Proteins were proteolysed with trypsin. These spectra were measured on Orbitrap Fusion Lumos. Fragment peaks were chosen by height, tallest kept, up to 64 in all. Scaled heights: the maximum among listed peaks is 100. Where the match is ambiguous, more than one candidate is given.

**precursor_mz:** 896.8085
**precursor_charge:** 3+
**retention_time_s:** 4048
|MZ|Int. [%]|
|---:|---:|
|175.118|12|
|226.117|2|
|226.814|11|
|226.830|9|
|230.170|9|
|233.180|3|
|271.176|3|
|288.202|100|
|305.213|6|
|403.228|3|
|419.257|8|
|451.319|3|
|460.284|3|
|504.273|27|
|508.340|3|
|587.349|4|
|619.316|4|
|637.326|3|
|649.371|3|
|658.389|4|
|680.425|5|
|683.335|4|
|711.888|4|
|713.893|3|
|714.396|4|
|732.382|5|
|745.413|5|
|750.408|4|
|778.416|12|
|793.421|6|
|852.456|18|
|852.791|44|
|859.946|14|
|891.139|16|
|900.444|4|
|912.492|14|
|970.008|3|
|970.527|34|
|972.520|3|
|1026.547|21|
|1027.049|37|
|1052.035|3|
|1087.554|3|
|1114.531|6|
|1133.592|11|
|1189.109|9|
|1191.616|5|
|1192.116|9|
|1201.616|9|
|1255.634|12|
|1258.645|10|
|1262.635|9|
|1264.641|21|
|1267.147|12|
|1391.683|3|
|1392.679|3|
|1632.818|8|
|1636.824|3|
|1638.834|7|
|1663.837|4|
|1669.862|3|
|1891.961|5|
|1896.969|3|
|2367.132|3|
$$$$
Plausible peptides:
  [TMTpro]-NW[Dioxidation]IDK[TMTpro]EEYPQSAAIDLR	90%
Mods: a TMTpro tag on the N-terminus, dioxidation on W2 and a TMTpro tag on K5 | Elemental formula: C107[13C]14H188N26[15N]4O38 | Mass error: -0.6 ppm | Backbone bonds with an ion: 14 of 16 | Order not shown by the fragments: P9-Q10, A13-I14
Marked peaks: y(1) (175.118), y(2) (288.202), y(3) (403.228), y(5) (587.349), y(6) (658.389), y(7) (745.413), y(9) (970.527), y(10) (1133.592), y(11) (1262.635), y(12) (1391.683), y(13)++ (912.492), y(14)++ (970.008), y(15)++ (1026.547), b(1) (419.257), b(2) (637.326), b(3) (750.408), b(5)++ (649.371), b(6)++ (713.893), b(7)++ (778.416), b(8)++ (859.946), y(2)-NH3 (271.176), b(2)-H2O (619.316), precursor-NH3+++ (891.139), PQ internal (226.117), cleaved tag (305.213), b(6)++ isotope (714.396), y(15)++ isotope (1027.049), y(12) isotope (1392.679)